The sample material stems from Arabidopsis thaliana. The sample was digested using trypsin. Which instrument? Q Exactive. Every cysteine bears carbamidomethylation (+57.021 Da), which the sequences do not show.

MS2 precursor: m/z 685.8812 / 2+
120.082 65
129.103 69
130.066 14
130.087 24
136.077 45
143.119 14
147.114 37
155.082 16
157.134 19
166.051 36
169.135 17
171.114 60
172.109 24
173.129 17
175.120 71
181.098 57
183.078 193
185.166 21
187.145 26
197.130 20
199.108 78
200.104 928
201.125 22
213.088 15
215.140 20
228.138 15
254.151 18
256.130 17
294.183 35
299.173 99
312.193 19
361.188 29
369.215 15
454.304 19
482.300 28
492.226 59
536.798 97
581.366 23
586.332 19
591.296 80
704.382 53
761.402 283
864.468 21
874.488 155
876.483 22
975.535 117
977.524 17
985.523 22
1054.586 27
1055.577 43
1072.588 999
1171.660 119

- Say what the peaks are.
  175.12 -> y1 +R, 361.19 -> y3 +GE, 492.23 -> y4 +M, 591.30 -> y5 +V, 704.38 -> y6 +L, 761.40 -> y7 +G, 874.49 -> y8 +I, 975.54 -> y9 +T, 1072.59 -> y10 +P, 536.80 -> y10++, 1171.66 -> y11 +V, 586.33 -> y11++, 200.10 -> b2 +AQ, 299.17 -> b3 +V, 1054.59 -> y10-H2O, 183.08 -> b2-NH3, 172.11 -> a2, 143.12 -> IG-CO internal, 169.14 -> VP-CO internal, 171.11 -> IG internal, 181.10 -> PT-H2O internal, 187.15 -> TI-CO internal, 197.13 -> VP internal, 199.11 -> PT internal, 215.14 -> TI internal, 294.18 -> PTI-H2O internal, 312.19 -> PTI internal, 369.22 -> PTIG internal, 482.30 -> PTIGL internal, 581.37 -> PTIGLV internal

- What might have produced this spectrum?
  AQVPTIGLVMGER
Probability: 0.99

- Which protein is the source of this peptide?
  Bifunctional 3-dehydroquinate dehydratase/shikimate dehydrogenase, chloroplastic (EMB3004, Q9SQT8), residues 262 to 274 (shared; other genes: 2).

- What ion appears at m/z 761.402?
  Peak m/z 761.402 -> y7: the last 7 residues (GLVMGER), charge 1+.

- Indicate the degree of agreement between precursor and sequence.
  Calc. m/z 685.8767, error +6.6 ppm.